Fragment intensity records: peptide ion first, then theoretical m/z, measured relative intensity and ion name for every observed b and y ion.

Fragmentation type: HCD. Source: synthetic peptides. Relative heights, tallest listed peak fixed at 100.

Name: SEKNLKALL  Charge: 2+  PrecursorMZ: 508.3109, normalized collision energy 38
132.102 78 y1
217.082 88 b2
245.186 82 y2
316.223 4 y3
345.177 26 b3
350.703 15 b6++
386.222 64 b7++
400.274 33 y7++
442.764 21 b8++
444.318 70 y4
459.220 94 b4
464.795 4 y8++
557.402 24 y5
572.304 100 b5
671.445 29 y6
700.399 25 b6
771.436 55 b7
799.540 29 y7
884.520 8 b8

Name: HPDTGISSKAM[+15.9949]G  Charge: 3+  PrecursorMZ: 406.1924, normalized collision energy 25
235.119 12 b2
294.112 7 y3
298.639 14 y6++
422.207 6 y4
508.215 100 b5
509.239 33 y5
596.271 85 y6
621.299 19 b6

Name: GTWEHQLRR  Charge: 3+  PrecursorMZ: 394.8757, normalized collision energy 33
159.076 11 b2
175.119 45 y1
222.656 2 y3++
286.685 5 y4++
331.220 2 y2
355.214 68 y5++
419.736 85 y6++
444.304 4 y3
504.754 9 b8++
512.775 100 y7++
563.299 2 y8++
572.363 6 y4
709.422 3 y5
838.464 1 y6

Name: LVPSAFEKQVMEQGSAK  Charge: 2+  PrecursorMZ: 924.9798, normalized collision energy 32
147.113 3 y1
213.160 5 b2
218.150 3 y2
305.182 2 y3
362.203 6 y4
468.282 1 b5
490.262 5 y5
553.287 1 y10++
615.350 1 b6
617.808 1 y11++
619.305 5 y6
691.343 3 y12++
726.861 3 y13++
744.382 1 b13++
744.393 1 b7
750.345 9 y7
770.377 6 y14++
818.904 100 y15++
849.413 7 y8
868.438 4 y16++
977.472 8 y9
1000.546 1 b9
1105.567 8 y10
1234.610 5 y11
1381.678 5 y12
1452.715 1 y13
1539.747 1 y14
1636.800 4 y15

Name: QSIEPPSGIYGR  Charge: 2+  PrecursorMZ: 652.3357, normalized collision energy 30
175.119 3 y1
216.098 14 b2
232.140 2 y2
329.182 9 b3
375.201 6 y7++
395.204 3 y3
423.727 52 y8++
458.225 7 b4
508.288 1 y4
555.277 1 b5
565.309 2 y5
588.306 3 y11++
749.394 17 y7
846.447 100 y8
975.489 19 y9
1088.573 9 y10
1175.605 4 y11

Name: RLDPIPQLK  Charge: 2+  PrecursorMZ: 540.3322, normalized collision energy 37
147.113 26 y1
241.640 1 b4++
260.197 23 y2
270.192 4 b2
298.182 2 b5++
346.708 2 b6++
385.219 100 b3
388.255 3 y3
410.737 1 b7++
482.272 17 b4
485.308 39 y4
595.356 92 b5
598.392 1 y5
692.409 2 b6
695.445 6 y6
810.472 1 y7
820.468 27 b7
923.556 1 y8
933.552 4 b8

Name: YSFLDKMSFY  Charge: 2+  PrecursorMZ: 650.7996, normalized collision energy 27
182.081 100 y1
251.103 75 b2
329.150 44 y2
398.171 27 b3
416.182 4 y3
452.218 1 y7++
486.728 3 b8++
511.255 8 b4
525.752 16 y8++
547.222 5 y4
560.263 3 b9++
569.268 1 y9++
626.282 10 b5
675.317 20 y5
754.377 6 b6
790.344 90 y6
885.417 19 b7
903.428 74 y7
972.450 36 b8
1050.496 73 y8
1119.518 32 b9
1137.529 42 y9

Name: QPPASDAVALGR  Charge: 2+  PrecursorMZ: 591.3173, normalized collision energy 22
175.119 1 y1
226.119 3 b2
232.140 27 y2
345.224 11 y3
416.262 30 y4
478.762 100 y10++
515.330 12 y5
527.288 7 y11++
586.367 12 y6
701.394 23 y7
788.426 18 y8
859.463 5 y9
956.516 44 y10